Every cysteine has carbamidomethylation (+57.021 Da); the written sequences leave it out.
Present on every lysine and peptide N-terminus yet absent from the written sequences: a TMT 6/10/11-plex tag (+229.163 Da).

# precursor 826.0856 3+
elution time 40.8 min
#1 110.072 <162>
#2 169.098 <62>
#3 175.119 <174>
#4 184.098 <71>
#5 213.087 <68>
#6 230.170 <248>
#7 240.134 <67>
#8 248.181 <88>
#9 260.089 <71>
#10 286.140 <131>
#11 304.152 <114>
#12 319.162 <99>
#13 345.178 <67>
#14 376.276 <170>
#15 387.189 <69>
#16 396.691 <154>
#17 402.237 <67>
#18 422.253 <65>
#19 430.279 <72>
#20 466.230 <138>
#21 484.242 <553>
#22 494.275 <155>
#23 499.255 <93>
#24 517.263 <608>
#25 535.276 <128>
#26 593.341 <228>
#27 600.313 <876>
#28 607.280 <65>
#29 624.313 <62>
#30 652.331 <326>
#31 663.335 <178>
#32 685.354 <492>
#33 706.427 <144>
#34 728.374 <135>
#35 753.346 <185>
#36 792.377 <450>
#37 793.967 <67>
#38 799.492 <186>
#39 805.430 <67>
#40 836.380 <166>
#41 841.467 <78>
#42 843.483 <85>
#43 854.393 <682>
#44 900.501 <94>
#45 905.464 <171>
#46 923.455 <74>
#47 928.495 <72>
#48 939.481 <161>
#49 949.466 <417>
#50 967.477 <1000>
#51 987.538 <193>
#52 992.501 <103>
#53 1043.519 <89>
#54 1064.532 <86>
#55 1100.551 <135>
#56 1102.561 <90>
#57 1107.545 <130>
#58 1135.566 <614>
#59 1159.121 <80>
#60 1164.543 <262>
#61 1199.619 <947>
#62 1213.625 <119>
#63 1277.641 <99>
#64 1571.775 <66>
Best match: M(+15.99)SAQELSN(+0.98)GIPDSGHLYAALR
P(correct): 0.98
Chemical formula: C103[13C]4H171N28[15N]O36S
Calculated mass: 2475.2267 Da
Mass error: +3.3 ppm
Explained intensity: 48%
Bonds covered: 15 of 20
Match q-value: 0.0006
From protein: Presequence protease, mitochondrial (Pitrm1, A0A0G2K6D5)
Position in protein: 704-724
Species: Rattus norvegicus
Observed mass: 2475.235 Da
Annotation: 1199.62 y11 | 600.31 y11²⁺ | 517.26 b3-H2O | 792.38 b5 | 1164.54 b9 | 230.17 tag ion | 593.34 y5 | 987.54 y9 | 663.34 b4 | 175.12 y1 | 905.46 b6 | 110.07 imm(H) | 494.28 y9²⁺ | 706.43 y6 | 1100.55 b9-CH4SO | 286.14 internal-N(+0.98)GI | 535.28 b3 | 1213.63 b10-CH4SO | 992.50 b7 | 900.50 y8 | 1102.56 y10 | 1043.52 b8-CH4SO | 843.48 y7 | 841.47 b6-CH4SO | 430.28 y4 | 928.50 b7-CH4SO | 260.09 internal-SN(+0.98)G | 213.09 internal-PD | 1571.78 y15 | 607.28 internal-PDSGHL

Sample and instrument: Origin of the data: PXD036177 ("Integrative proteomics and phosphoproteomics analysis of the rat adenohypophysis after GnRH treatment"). Organism(s): Rattus norvegicus. Conditions of this sample: material: adenohypophysis; multiplexed conditions: negative control and GnRH (gonadorelin) treated. Protein cleavage by trypsin. Precursors were fragmented using HCD; instrument: Q Exactive HF.